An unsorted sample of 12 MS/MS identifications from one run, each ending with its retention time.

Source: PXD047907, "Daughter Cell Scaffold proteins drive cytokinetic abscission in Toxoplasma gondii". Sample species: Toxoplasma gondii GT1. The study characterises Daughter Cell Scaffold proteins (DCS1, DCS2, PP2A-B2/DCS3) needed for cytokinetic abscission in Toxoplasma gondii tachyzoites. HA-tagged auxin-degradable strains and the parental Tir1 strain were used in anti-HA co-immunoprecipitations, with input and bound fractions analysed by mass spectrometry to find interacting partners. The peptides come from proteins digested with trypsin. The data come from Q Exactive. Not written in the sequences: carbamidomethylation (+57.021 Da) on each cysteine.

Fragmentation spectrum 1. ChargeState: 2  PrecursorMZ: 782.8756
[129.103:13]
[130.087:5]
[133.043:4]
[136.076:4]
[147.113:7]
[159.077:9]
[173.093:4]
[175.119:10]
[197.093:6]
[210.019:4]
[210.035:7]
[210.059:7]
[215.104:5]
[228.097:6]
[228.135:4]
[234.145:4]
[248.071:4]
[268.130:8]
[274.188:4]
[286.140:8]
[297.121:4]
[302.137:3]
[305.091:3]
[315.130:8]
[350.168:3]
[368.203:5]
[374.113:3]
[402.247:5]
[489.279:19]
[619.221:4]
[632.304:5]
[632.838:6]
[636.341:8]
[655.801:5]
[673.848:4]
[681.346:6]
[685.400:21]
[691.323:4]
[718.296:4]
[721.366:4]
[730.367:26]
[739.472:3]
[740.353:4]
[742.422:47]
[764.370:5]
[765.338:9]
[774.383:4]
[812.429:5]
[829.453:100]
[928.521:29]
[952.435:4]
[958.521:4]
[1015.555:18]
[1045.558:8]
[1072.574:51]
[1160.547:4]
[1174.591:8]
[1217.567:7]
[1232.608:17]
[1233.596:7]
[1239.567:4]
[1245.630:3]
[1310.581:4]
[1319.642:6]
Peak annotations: 175.119: y1; 274.188: y2; 402.247: y3; 489.279: y4; 685.400: y6; 742.422: y7; 829.453: y8; 928.521: y9; 1015.555: y10; 1072.574: y11; 1232.608: y12; 1319.642: y13; 159.077: b2; 812.429: y8-NH3; 228.097: b3-H2O; 315.130: b4-H2O; 619.221: b7-H2O; 228.135: internal QV; 248.071: internal SC; 305.091: internal SCG; 133.043: C(cam) immonium
First choice: ASSSCGSVSGPVSQVR
Confidence: very strong, 99%
Not ruled out: none
RT (min): 22.1

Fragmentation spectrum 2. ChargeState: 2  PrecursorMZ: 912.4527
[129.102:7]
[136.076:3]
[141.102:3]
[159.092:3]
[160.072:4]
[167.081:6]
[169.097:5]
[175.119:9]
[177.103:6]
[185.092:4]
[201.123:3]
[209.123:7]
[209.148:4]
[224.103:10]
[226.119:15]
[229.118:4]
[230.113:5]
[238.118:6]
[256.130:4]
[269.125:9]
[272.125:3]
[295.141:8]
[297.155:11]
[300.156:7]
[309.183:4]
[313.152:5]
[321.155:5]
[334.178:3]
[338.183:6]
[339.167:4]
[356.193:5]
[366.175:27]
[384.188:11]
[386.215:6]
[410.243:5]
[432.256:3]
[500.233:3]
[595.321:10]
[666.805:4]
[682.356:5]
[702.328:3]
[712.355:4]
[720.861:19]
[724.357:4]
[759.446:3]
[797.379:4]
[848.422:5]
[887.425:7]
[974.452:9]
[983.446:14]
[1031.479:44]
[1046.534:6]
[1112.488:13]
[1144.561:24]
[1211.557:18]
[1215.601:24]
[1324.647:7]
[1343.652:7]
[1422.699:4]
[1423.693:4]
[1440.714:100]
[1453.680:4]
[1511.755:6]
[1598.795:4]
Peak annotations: 175.119: y1; 432.256: y4; 595.321: y5; 724.357: y6; 887.425: y7; 974.452: y8; 1031.479: y9; 1144.561: y10; 1215.601: y11; 1343.652: y12; 1440.714: y13; 720.861: y13 2+; 1511.755: y14; 1598.795: y15; 848.422: y16 2+; 226.119: b3; 313.152: b4; 384.188: b5; 1422.699: y13-H2O; 1423.693: y13-NH3; 712.355: y13-NH3 2+; 295.141: b4-H2O; 366.175: b5-H2O; 1211.557: b13-H2O; 356.193: a5; 141.102: internal AP-CO; 167.081: internal PS-H2O; 169.097: internal AP; 185.092: internal PS; 201.123: internal SL; 238.118: internal PSA-H2O; 256.130: internal PSA; 297.155: internal APQ; 410.243: internal PQAL; 136.076: Y immonium
First choice: AGPSAPQALGSYEYGSLR
Confidence: very strong, 99%
Not ruled out: none
RT (min): 36.9

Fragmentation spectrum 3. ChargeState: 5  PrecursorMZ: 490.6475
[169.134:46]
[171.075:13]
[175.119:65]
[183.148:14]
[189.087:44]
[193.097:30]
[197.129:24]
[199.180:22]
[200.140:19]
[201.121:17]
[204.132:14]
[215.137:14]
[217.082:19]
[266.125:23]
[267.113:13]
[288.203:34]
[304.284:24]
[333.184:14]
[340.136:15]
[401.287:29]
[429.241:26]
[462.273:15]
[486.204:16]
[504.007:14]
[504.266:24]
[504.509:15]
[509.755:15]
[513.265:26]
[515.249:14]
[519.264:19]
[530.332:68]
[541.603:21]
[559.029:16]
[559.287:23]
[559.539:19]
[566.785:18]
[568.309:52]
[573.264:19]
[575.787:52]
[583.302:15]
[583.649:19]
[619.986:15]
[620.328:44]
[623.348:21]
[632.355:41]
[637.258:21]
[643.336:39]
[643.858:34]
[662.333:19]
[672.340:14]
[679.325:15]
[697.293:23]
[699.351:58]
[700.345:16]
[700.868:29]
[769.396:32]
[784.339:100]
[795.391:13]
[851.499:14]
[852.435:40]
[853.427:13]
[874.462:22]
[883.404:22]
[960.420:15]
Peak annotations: 175.119: y1; 288.203: y2; 401.287: y3; 530.332: y4; 851.499: y7; 429.241: y10 3+; 700.868: y11 2+; 769.396: y12 2+; 513.265: y12 3+; 874.462: y14 2+; 217.082: b2; 189.087: a2
First choice: DTGYHQPLHDYRDHALELLR
Confidence: very strong, 99%
Not ruled out: none
RT (min): 32.8

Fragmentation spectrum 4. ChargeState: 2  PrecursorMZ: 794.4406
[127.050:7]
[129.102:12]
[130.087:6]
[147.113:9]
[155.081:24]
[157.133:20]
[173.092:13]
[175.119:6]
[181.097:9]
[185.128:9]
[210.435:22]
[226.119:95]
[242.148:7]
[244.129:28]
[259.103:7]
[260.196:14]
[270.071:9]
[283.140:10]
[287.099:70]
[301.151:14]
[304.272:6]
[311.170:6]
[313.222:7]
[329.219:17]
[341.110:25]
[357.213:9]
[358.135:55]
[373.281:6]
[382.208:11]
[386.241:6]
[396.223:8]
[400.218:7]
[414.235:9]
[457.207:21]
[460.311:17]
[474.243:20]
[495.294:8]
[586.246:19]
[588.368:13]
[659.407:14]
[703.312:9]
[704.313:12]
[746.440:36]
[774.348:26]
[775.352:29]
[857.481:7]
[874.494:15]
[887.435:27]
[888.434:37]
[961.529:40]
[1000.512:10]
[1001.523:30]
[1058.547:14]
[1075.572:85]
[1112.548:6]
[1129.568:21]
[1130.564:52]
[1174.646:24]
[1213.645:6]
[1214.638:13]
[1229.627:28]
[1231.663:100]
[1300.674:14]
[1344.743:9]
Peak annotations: 147.113: y1; 260.196: y2; 373.281: y3; 460.311: y4; 588.368: y5; 659.407: y6; 746.440: y7; 874.494: y8; 961.529: y9; 1075.572: y10; 1174.646: y11; 1231.663: y12; 1344.743: y13; 173.092: b2; 244.129: b3; 357.213: b4; 414.235: b5; 1000.512: b11; 129.102: y1-H2O; 130.087: y1-NH3; 1058.547: y10-NH3; 1213.645: y12-H2O; 1214.638: y12-NH3; 155.081: b2-H2O; 226.119: b3-H2O; 396.223: b5-H2O; 495.294: b6-H2O; 329.219: a4; 386.241: a5; 157.133: internal AI-CO; 185.128: internal AI; 242.148: internal AIG; 283.140: internal VNS-H2O; 301.151: internal VNS; 400.218: internal AQSI
First choice: ATAIGVNSQSAQSILK
Confidence: very strong, 99%
Not ruled out: none
RT (min): 33.3

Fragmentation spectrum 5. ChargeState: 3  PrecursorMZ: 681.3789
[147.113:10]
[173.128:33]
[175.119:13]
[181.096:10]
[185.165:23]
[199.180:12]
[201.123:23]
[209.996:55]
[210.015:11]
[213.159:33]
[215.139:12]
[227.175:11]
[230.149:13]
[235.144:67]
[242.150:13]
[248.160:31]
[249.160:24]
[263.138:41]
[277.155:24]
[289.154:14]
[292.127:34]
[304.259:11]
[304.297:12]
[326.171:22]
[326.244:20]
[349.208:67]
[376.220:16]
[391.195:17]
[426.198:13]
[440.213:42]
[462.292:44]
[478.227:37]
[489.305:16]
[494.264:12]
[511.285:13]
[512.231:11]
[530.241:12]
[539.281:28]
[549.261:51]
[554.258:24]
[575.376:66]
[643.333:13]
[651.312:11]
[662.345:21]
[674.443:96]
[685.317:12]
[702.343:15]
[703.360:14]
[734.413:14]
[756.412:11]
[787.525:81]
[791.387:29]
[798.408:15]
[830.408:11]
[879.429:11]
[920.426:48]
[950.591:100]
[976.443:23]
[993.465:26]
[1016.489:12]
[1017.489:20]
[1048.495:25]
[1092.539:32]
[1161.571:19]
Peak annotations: 147.113: y1; 248.160: y2; 349.208: y3; 462.292: y4; 575.376: y5; 674.443: y6; 787.525: y7; 950.591: y8; 263.138: b2; 426.198: b3; 554.258: b4; 651.312: b5; 879.429: b7; 993.465: b8; 1092.539: b9; 230.149: y2-H2O; 976.443: b8-NH3; 235.144: a2; 185.165: internal LV-CO; 199.180: internal LI-CO; 213.159: internal LV; 215.139: internal IT; 227.175: internal LI; 249.160: internal YL-CO; 277.155: internal YL; 292.127: internal YQ; 326.171: internal PLD; 326.244: internal LVL; 376.220: internal VYL; 440.213: internal PLDN; 489.305: internal YLVL; 539.281: internal PLDNV; 702.343: internal PLDNVY
First choice: YVYQPLDNVYLVLITTK
Confidence: very strong, 99%
Not ruled out: none
Further peaks fit a co-eluting peptide: SLEAEILQLQEELASSER, charge 3, m/z 682.35; its peaks: 175.119: y1; 201.123: b2; 391.195: y3; 478.227: y4; 530.241: b5; 549.261: y5; 643.333: b6; 662.345: y6; 756.412: b7; 791.387: y7; 920.426: y8; 1048.495: y9; 1161.571: y10
RT (min): 57.2

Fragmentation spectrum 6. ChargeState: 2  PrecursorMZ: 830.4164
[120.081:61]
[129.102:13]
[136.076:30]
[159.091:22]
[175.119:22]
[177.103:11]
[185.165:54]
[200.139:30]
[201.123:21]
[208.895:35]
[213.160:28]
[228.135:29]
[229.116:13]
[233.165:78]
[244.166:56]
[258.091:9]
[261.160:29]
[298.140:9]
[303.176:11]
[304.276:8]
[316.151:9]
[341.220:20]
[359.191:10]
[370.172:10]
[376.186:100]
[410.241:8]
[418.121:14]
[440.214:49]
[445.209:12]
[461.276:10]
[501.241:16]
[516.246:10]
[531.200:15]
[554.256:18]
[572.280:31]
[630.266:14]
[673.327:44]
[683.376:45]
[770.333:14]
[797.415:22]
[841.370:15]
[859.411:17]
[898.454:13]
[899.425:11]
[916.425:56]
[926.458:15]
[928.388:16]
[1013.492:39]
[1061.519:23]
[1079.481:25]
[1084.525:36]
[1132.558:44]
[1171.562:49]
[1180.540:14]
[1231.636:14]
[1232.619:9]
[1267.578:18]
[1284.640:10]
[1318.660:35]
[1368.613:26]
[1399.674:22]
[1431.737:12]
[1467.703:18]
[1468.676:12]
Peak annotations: 244.166: y2; 359.191: y3; 683.376: y6; 797.415: y7; 926.458: y8; 1013.492: y9; 1084.525: y10; 1171.562: y11; 1284.640: y12; 1399.674: y13; 261.160: b2; 376.186: b3; 129.102: y1-H2O; 233.165: a2; 298.140: internal DLS-H2O; 316.151: internal DLS; 440.214: internal PNLD; 120.081: F immonium
First choice: FIDLSASENPNLDPK
Confidence: very strong, 99%
Not ruled out: none
RT (min): 38.3

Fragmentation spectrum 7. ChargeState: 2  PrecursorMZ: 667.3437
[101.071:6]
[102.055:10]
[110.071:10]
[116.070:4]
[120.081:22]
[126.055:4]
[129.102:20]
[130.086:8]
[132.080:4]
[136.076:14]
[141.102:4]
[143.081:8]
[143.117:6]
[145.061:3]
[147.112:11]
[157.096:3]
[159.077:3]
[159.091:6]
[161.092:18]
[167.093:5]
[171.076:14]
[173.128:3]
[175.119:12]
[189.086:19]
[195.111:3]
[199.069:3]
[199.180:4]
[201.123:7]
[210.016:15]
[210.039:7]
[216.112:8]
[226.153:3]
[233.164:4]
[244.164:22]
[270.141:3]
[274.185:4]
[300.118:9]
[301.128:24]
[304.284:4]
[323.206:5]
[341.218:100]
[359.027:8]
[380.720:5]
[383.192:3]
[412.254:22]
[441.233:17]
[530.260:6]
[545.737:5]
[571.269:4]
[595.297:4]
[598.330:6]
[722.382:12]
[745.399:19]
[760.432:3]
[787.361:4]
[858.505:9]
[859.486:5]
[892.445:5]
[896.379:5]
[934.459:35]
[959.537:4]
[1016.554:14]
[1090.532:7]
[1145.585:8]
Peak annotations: 147.112: y1; 244.164: y2; 341.218: y3; 412.254: y4; 598.330: y5; 745.399: y6; 959.537: y8; 1016.554: y9; 1145.585: y10; 189.086: b2; 1090.532: b10; 129.102: y1-H2O; 130.086: y1-NH3; 226.153: y2-H2O; 323.206: y3-H2O; 171.076: b2-H2O; 300.118: b3-H2O; 571.269: b6-H2O; 161.092: a2; 159.077: internal GT; 195.111: internal PP; 102.055: E immonium; 120.081: F immonium; 159.091: W immonium
First choice: TSEGTLFWAPPK
Confidence: very strong, 99%
Not ruled out: none
RT (min): 40.5

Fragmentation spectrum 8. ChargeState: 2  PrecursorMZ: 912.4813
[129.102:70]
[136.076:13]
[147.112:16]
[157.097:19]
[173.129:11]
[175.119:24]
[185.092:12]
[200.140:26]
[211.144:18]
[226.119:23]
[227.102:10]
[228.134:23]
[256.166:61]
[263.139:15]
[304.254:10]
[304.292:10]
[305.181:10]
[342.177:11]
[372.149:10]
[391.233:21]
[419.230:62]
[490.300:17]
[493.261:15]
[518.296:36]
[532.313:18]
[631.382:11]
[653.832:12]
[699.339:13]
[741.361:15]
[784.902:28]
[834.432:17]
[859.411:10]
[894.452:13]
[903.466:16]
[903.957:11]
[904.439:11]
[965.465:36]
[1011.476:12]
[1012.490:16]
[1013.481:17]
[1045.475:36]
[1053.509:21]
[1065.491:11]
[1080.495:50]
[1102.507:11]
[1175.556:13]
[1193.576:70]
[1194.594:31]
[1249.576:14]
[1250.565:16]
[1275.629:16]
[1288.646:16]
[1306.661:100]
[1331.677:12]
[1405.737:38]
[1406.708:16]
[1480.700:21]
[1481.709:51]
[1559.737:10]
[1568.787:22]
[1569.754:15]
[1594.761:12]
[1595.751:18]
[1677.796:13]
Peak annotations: 147.112: y1; 305.181: y3; 493.261: y5; 965.465: y9; 1080.495: y10; 1193.576: y11; 1306.661: y12; 653.832: y12 2+; 1405.737: y13; 1568.787: y14; 784.902: y14 2+; 834.432: y15 2+; 157.097: b2; 256.166: b3; 419.230: b4; 518.296: b5; 631.382: b6; 200.140: y2-H2O; 1175.556: y11-H2O; 1288.646: y12-H2O; 129.102: a2; 391.233: a4; 490.300: a5; 903.466: precursor-H2O 2+; 903.957: precursor-NH3 2+; 263.139: internal VY; 136.076: Y immonium
First choice: GVVYVIIDSNRDTSSAK
Confidence: very strong, 99%
Not ruled out: none
RT (min): 31.2

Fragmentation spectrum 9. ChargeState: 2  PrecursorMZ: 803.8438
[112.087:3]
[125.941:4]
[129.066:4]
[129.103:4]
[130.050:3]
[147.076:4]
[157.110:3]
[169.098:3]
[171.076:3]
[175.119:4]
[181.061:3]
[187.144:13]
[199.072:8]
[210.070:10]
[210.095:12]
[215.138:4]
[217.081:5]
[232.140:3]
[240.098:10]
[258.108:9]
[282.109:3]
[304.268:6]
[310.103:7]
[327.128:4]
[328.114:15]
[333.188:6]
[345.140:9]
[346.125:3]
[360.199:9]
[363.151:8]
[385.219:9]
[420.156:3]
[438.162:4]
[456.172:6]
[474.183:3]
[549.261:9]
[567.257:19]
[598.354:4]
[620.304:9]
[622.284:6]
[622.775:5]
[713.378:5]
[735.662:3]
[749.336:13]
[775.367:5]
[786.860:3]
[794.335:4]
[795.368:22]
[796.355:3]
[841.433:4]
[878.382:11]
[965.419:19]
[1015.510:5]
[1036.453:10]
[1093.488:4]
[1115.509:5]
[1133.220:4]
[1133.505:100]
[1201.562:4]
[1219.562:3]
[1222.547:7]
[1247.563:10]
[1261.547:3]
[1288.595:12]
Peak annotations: 175.119: y1; 232.140: y2; 333.188: y3; 549.261: y5; 620.304: y6; 749.336: y7; 878.382: y8; 965.419: y9; 1036.453: y10; 1133.505: y11; 567.257: y11 2+; 217.081: b2; 346.125: b3; 474.183: b4; 157.110: y1-H2O; 622.284: y12-H2O 2+; 622.775: y12-NH3 2+; 199.072: b2-H2O; 328.114: b3-H2O; 456.172: b4-H2O; 169.098: internal PA; 240.098: internal EQ-H2O; 258.108: internal EQ; 327.128: internal SEQ-H2O; 345.140: internal SEQ; 112.087: R-NH3 immonium
First choice: ESEQPASEEASETGR
Confidence: very strong, 99%
Not ruled out: none
RT (min): 17.1

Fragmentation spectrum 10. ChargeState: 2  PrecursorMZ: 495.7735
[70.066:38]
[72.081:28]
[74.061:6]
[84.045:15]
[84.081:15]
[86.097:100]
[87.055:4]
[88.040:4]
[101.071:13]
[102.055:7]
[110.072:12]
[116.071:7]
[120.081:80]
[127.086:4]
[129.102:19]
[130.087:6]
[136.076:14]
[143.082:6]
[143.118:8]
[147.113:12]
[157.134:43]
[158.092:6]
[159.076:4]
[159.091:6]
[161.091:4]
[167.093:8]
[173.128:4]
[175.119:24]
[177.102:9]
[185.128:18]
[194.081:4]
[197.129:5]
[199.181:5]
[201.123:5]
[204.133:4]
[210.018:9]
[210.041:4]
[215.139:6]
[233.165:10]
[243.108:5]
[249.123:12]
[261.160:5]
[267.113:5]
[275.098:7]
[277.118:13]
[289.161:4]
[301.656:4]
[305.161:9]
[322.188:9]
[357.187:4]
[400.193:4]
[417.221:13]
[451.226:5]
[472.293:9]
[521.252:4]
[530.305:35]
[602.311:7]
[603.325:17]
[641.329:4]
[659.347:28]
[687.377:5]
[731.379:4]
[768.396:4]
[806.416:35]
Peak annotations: 175.119: y1; 289.161: y2; 417.221: y3; 530.305: y4; 659.347: y5; 806.416: y6; 185.128: b2; 158.092: y1-NH3; 400.193: y3-NH3; 157.134: a2; 233.165: internal LF-CO; 243.108: internal QN; 249.123: internal FE-CO; 261.160: internal LF; 277.118: internal FE; 84.045: E-H2O immonium; 86.097: L/I immonium; 87.055: N immonium; 101.071: Q immonium; 102.055: E immonium; 120.081: F immonium
First choice: ALFEIQNR
Confidence: very strong, 99%
Not ruled out: none
RT (min): 32.8

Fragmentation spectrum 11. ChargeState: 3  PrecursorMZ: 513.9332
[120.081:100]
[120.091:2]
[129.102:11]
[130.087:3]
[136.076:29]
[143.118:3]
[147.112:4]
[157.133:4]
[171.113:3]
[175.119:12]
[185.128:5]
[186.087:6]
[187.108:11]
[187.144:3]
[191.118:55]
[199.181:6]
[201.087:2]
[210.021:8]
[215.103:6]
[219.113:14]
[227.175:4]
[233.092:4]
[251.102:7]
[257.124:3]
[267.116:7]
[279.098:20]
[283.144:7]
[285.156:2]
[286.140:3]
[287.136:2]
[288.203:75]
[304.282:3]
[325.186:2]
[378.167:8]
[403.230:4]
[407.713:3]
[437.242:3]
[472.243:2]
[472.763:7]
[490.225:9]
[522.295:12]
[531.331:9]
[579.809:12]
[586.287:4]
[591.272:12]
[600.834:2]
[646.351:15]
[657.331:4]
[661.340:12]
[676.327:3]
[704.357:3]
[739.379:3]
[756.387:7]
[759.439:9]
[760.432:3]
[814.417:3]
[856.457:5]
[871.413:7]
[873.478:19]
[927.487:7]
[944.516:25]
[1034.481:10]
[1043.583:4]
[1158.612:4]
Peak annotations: 175.119: y1; 288.203: y2; 403.230: y3; 531.331: y4; 646.351: y5; 759.439: y6; 873.478: y7; 437.242: y7 2+; 944.516: y8; 472.763: y8 2+; 1043.583: y9; 522.295: y9 2+; 1158.612: y10; 579.809: y10 2+; 661.340: y11 2+; 219.113: b2; 856.457: y7-NH3; 927.487: y8-NH3; 191.118: a2; 143.118: internal VA-CO; 171.113: internal VA; 186.087: internal AN; 187.108: internal DV-CO; 215.103: internal DV; 251.102: internal YD-CO; 279.098: internal YD; 285.156: internal VAN; 286.140: internal DVA; 378.167: internal YDV; 472.243: internal LDKD; 120.081: F immonium; 136.076: Y immonium
First choice: AFYDVANLDKDIR
Confidence: very strong, 99%
Not ruled out: none
RT (min): 38.4

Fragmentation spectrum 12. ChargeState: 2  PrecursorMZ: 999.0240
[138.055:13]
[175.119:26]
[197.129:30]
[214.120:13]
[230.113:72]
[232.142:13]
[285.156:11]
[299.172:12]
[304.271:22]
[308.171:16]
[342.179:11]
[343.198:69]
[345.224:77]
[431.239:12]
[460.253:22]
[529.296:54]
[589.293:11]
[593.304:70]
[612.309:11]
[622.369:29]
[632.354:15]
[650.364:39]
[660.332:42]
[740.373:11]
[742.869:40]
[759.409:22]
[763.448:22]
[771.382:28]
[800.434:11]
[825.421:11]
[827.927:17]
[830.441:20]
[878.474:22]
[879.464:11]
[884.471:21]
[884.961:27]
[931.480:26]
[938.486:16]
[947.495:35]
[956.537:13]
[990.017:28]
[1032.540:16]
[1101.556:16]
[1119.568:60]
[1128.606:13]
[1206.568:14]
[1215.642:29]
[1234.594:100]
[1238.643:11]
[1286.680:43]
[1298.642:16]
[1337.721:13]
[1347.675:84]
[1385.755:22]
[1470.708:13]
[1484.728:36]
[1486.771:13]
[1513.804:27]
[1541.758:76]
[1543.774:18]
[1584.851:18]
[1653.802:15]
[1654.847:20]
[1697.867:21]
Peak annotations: 175.119: y1; 232.142: y2; 345.224: y3; 460.253: y4; 589.293: y5; 660.332: y6; 759.409: y7; 830.441: y8; 931.480: y9; 1032.540: y10; 1119.568: y11; 1234.594: y12; 1347.675: y13; 1484.728: y14; 742.869: y14 2+; 1541.758: y15; 771.382: y15 2+; 1654.847: y16; 827.927: y16 2+; 884.471: y17 2+; 230.113: b2; 343.198: b3; 650.364: b6; 763.448: b7; 878.474: b8; 1238.643: b12; 1337.721: b13; 1101.556: y11-H2O; 632.354: b6-H2O; 947.495: b9-H2O; 622.369: a6; 990.017: precursor-H2O 2+; 308.171: internal LGH
First choice: TQLLGHLDSTTAVAEDIGR
Confidence: very strong, 99%
Not ruled out: none
RT (min): 37.7